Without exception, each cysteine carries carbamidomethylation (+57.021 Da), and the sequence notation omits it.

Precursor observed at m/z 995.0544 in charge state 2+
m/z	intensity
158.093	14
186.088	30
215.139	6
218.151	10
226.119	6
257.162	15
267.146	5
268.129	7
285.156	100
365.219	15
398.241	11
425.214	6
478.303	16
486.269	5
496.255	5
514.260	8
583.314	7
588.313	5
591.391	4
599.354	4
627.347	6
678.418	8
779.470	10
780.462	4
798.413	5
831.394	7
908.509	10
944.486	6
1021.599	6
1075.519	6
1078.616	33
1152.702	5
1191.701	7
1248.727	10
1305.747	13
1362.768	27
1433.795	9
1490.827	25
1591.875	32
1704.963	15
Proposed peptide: NAVITGAGGGIGLETSILFAK [99%]
PTMs: none
Share of listed intensity explained: 86%
Bond coverage: 18 of 20
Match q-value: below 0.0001
Fragment ions:
218.15: y2
365.22: y3
478.30: y4
591.39: y5
678.42: y6
779.47: y7
908.51: y8
1021.60: y9
1078.62: y10
1191.70: y11
1248.73: y12
1305.75: y13
1362.77: y14
1433.80: y15
1490.83: y16
1591.88: y17
1704.96: y18
186.09: b2
285.16: b3
398.24: b4
627.35: b7
798.41: b10
267.15: b3-H2O
268.13: b3-NH3
158.09: a2
257.16: a3
599.35: a7
215.14: int IT

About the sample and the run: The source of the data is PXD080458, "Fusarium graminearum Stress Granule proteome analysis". Sample organism: Fusarium graminearum. The study characterises heat shock-induced stress granule-like structures in the wheat pathogen Fusarium graminearum, using purification followed by RNA-seq and proteomics. Proteins in the stress granule-enriched fraction were compared with whole-cell lysate under heat shock to find putative stress granule components, such as the mRNA export factor FgYra1. The sample: extract: stress granule-enriched fraction. The protein sample was treated with trypsin for digestion. Instrument used: Q Exactive.